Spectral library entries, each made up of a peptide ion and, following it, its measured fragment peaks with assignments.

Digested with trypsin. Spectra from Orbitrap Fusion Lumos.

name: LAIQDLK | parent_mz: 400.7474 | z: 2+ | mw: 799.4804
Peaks
101.071, 6 <imm(Q)>
110.071, 8
120.081, 4
129.091, 2
129.102, 28 <y1-H2O>
130.086, 13 <y1-NH3>
131.118, 4
147.112, 38 <y1>
157.133, 94 <a2>
175.119, 3
185.128, 46 <b2>
198.087, 1
199.071, 1
201.123, 4 <internal DL-CO>
215.139, 2
216.098, 2 <internal QD-CO>
223.155, 1
225.123, 4
225.195, 1
226.082, 7
227.066, 5
229.118, 2 <internal DL>
242.149, 17 <internal IQ>
242.185, 7 <y2-H2O>
244.092, 45 <internal QD>
260.196, 75 <y2>
261.119, 2
286.121, 5
298.212, 2 <b3>
300.155, 3
301.130, 1
308.686, 2 <y5^2+>
313.186, 7 <internal AIQ>
315.202, 1
329.181, 2
339.164, 5
340.150, 9
357.175, 75 <internal IQD>
375.223, 47 <y3>
385.170, 3
410.202, 1
411.185, 4
413.239, 1
428.146, 2
428.212, 36 <internal AIQD>
442.263, 7
467.260, 3
468.246, 3
470.262, 6 <internal IQDL>
485.271, 22 <y4-H2O>
486.255, 36 <y4-NH3>
496.271, 3
503.281, 44 <y4>
513.305, 5 <a5>
541.297, 4 <b5>
549.350, 1
581.326, 2
598.355, 2 <y5-H2O>
599.336, 2 <y5-NH3>
616.365, 85 <y5>
662.438, 1
669.389, 2 <y6-H2O>
670.374, 2 <y6-NH3>
687.402, 100 <y6>
Probability correct: 0.99

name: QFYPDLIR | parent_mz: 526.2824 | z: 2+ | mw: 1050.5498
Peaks
101.071, 2 <a1>
120.081, 3 <imm(F)>
136.076, 35 <imm(Y)>
175.119, 8 <y1>
186.091, 1
203.118, 1
213.087, 3 <internal PD>
230.128, 17
231.112, 12
248.139, 12 <a2>
258.123, 17 <b2-H2O>
259.106, 2 <b2-NH3>
276.134, 6 <b2>
288.203, 2 <y2>
326.171, 3 <internal PDL>
376.153, 1 <internal YPD>
401.286, 20 <y3>
421.186, 5 <b3-H2O>
422.175, 2
439.196, 3 <b3>
499.287, 1 <y4-NH3>
516.313, 10 <y4>
595.353, 1 <y5-H2O>
596.339, 3 <y5-NH3>
613.365, 100 <y5>
633.265, 4 <b5-H2O>
746.350, 2 <b6-H2O>
759.405, 2 <y6-NH3>
776.429, 43 <y6>
923.497, 6 <y7>
1033.541, 28
Probability correct: 0.99

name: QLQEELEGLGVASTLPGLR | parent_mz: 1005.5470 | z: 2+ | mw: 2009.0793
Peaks
101.071, 12 <a1>
129.102, 4
136.076, 5
175.119, 16 <y1>
178.214, 6
196.145, 8
197.128, 12
214.153, 18 <a2>
224.140, 12 <b2-H2O>
225.123, 8 <b2-NH3>
225.663, 3
230.112, 4 <internal QE-CO>
240.098, 4 <internal QE-H2O>
241.081, 11 <internal EE-H2O>
242.150, 18 <b2>
243.134, 5 <internal EL>
258.108, 16 <internal QE>
259.091, 9 <internal EE>
268.164, 4 <internal LPG>
326.171, 4
352.113, 5
352.198, 9 <b3-H2O>
353.181, 29 <b3-NH3>
369.140, 7 <internal QEE-H2O>
370.123, 8
370.209, 11 <b3>
371.195, 5 <internal LQE>
387.151, 12 <internal QEE>
416.251, 15
421.388, 3
425.248, 23 <y4-NH3>
442.276, 57 <y4>
465.199, 4
481.243, 8 <b4-H2O>
482.220, 24 <b4-NH3>
499.247, 4 <b4>
500.237, 7 <internal LQEE>
541.304, 3
555.362, 10 <y5>
593.257, 4
595.303, 4
610.279, 8 <b5-H2O>
611.270, 16 <b5-NH3>
612.258, 4
628.296, 6 <b5>
656.408, 10 <y6>
723.359, 4 <b6-H2O>
743.437, 24 <y7>
814.478, 42 <y8>
875.968, 5 <y17-H2O^2+>
913.536, 15 <y9>
970.569, 96 <y10>
987.498, 4
988.029, 5
1083.649, 20 <y11>
1106.611, 4
1140.669, 100 <y12>
1251.707, 7 <y13-H2O>
1269.715, 59 <y13>
1382.792, 31 <y14>
1511.841, 17 <y15>
1640.889, 21 <y16>
1897.342, 4
1992.065, 16
Probability correct: 0.99